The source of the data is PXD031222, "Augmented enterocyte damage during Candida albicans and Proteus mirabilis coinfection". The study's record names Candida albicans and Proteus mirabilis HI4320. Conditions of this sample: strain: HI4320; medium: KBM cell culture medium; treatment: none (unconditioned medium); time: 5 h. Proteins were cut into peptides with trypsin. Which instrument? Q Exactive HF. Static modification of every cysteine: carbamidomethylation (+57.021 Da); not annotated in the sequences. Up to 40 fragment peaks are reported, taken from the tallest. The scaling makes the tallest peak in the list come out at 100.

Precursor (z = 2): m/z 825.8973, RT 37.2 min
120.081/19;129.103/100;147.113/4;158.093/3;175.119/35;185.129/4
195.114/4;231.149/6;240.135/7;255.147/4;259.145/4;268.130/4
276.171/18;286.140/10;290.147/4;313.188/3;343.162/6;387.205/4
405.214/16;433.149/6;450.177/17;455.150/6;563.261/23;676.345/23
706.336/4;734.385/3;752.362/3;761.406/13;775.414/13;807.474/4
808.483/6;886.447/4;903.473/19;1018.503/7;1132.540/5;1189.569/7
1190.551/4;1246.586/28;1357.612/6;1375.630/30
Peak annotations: 120.081 (imm. F), 158.093 (y1-17), 175.119 (y1), 259.145 (b2-17), 276.171 (b2), 290.147 (y2), 343.162 (DQV internal), 387.205 (b3-18), 405.214 (b3), 433.149 (y3-17), 450.177 (y3), 563.261 (y4), 676.345 (y5), 752.362 (y13(2+)), 775.414 (y6), 886.447 (y7-17), 903.473 (y7), 1018.503 (y8), 1132.540 (y9), 1189.569 (y10), 1246.586 (y11), 1357.612 (y12-18), 1375.630 (y12)
What it could be:
1) FKEGGNDQVILCDR - 0.99
Mods: only the fixed ones | Chemical formula: C69H111N21O24S | Calculated monoisotopic mass: 1649.7832 Da | Precursor error: -1.9 ppm | Matched intensity: 62% | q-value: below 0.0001